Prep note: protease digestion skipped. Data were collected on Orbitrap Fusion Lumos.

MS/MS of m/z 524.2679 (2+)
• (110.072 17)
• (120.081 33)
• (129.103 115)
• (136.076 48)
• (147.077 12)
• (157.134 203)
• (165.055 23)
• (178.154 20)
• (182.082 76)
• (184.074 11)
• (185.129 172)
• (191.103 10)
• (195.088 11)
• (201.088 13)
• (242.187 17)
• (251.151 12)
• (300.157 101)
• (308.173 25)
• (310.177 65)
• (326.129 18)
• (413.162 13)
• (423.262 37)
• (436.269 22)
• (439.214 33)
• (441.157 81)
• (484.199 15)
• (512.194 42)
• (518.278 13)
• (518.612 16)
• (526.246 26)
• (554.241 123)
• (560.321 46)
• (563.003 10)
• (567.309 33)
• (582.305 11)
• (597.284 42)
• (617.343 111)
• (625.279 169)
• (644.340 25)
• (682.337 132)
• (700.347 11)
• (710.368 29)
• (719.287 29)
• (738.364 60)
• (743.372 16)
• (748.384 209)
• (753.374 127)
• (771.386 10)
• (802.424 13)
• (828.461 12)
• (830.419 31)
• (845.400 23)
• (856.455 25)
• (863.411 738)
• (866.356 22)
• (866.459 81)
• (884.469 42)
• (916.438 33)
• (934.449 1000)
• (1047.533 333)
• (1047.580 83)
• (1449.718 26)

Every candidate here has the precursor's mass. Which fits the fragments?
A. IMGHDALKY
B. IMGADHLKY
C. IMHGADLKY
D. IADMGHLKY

D

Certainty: firm, 99%
Explained peaks: 182.082 [y(1) +Y] | 310.177 [y(2) +K] | 423.262 [y(3) +L] | 560.321 [y(4) +H] | 617.343 [y(5) +G] | 748.384 [y(6) +M] | 863.411 [y(7) +D] | 934.449 [y(8) +A] | 185.129 [b(2) +IA] | 300.157 [b(3) +D] | 625.279 [b(6) +MGH] | 738.364 [b(7) +L] | 866.459 [b(8) +K] | 845.400 [y(7)-18] | 916.438 [y(8)-18] | 157.134 [a(2)] | 597.284 [a(6)] | 710.368 [a(7)] | 1047.533 [p] | 195.088 [int(GH)] | 242.187 [int(LK)] | 251.151 [int(HL)] | 308.173 [int(GHL)] | 326.129 [int(MGH)] | 436.269 [int(GHLK)] | 439.214 [int(MGHL)] | 441.157 [int(DMGH)] | 110.072 [imm. H] | 136.076 [imm. Y]